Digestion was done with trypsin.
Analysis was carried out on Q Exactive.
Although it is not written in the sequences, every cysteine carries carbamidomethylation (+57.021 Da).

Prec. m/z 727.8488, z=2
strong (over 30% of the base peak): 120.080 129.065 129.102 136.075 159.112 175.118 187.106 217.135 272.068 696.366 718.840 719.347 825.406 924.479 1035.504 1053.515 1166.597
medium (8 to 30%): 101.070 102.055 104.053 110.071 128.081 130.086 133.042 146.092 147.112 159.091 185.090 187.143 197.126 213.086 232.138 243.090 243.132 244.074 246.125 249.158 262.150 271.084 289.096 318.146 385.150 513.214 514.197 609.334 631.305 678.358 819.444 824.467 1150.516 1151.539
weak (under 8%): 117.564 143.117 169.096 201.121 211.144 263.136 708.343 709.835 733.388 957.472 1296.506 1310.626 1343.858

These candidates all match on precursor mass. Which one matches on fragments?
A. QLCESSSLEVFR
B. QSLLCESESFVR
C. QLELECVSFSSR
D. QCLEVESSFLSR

Answer: D
Matching b and y ions: 3 for A, 1 for B, 2 for C and 9 for D.

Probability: 99%
Interpreted peaks:
| m/z | ion |
|---|---|
| 175.12 | y1 |
| 262.15 | y2 |
| 609.33 | y5 |
| 696.37 | y6 |
| 825.41 | y7 |
| 924.48 | y8 |
| 1053.52 | y9 |
| 1166.60 | y10 |
| 289.10 | b2 |
| 678.36 | y6-H2O |
| 1035.50 | y9-H2O |
| 271.08 | b2-H2O |
| 272.07 | b2-NH3 |
| 385.15 | b3-NH3 |
| 513.21 | b4-H2O |
| 514.20 | b4-NH3 |
| 101.07 | a1 |
| 718.84 | prec-H2O 2+ |
| 201.12 | internal-LS |
| 243.13 | internal-LE |
| 102.06 | immonium E |
| 120.08 | immonium F |
| 133.04 | immonium C(cam) |
| 719.35 | prec-H2O 2+ 13C |